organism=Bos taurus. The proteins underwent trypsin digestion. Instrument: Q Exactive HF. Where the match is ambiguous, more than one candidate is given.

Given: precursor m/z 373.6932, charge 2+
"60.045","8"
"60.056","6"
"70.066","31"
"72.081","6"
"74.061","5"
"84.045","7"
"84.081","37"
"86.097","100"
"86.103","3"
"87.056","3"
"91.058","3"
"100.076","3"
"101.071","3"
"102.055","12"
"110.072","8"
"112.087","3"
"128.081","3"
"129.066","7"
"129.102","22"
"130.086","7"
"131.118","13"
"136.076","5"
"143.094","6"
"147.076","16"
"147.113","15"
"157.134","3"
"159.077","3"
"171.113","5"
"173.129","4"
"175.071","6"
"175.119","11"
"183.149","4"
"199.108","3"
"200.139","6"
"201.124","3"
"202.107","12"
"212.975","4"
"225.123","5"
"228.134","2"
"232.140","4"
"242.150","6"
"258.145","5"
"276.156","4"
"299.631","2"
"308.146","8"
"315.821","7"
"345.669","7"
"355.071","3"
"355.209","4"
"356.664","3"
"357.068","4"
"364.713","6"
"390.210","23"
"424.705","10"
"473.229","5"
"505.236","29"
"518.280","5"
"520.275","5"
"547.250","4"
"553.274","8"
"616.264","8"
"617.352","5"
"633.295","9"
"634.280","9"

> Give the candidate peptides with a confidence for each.
IQDGTGR 0.98

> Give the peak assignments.
Imm-T = 74.06, Imm-Q-NH3 = 84.05, Imm-L/I = 86.10, Imm-Q = 101.07, Imm-R-NH3 = 112.09, y1 = 175.12, b2-NH3 = 225.12, y2 = 232.14, b2 = 242.15, y6-H2O²⁺ = 308.15, y4 = 390.21, y5 = 505.24, y6-NH3 = 616.26, y6 = 633.30

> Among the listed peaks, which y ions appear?
y1, y2, y4, y5 and y6.

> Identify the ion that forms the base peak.
That's Imm-L/I at m/z 86.097, in other words the immonium ion of leucine or isoleucine.

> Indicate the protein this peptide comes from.
Adaptin ear-binding coat-associated protein 1 (NECAP1, Q3T093), residues 96 to 102.

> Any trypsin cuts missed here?
The peptide contains none.